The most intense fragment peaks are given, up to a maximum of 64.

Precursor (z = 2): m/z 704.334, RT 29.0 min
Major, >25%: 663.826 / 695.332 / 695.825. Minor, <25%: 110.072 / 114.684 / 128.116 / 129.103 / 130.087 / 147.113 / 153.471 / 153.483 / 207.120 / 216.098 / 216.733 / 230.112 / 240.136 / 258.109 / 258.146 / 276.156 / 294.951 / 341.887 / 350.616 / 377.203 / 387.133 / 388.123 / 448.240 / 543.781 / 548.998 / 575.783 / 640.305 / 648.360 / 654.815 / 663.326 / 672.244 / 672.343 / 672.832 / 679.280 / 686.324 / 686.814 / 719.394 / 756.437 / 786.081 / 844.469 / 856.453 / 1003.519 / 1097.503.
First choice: QEM(ox)FHATVATEK
Estimated confidence: 0.99
Mods: oxidation on M3 | Calculated monoisotopic mass: 1406.6500 Da | Intensity explained: 67% | From protein: Interferon-inducible protein AIM2 (AIM2, O14862) | Taxon: Homo sapiens | Neutral mass: 1406.653 Da
Fragment assignments: [(147.113, "y1"), (276.156, "y2"), (377.203, "y3"), (448.240, "y4"), (648.360, "y6"), (719.394, "y7"), (856.453, "y8"), (1003.519, "y9"), (575.783, "y10++"), (640.305, "y11++"), (258.109, "b2"), (129.103, "y1-H2O"), (130.087, "y1-NH3"), (258.146, "y2-H2O"), (543.781, "y10-CH4SO++"), (387.133, "b3-H2O"), (388.123, "b3-NH3"), (672.244, "b5-NH3"), (230.112, "a2"), (695.332, "precursor-H2O++"), (695.825, "precursor-NH3++"), (110.072, "H immonium")]

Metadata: The sample analysed here came from Homo sapiens. Proteins were cut into peptides with trypsin. Ion dissociation was performed by HCD.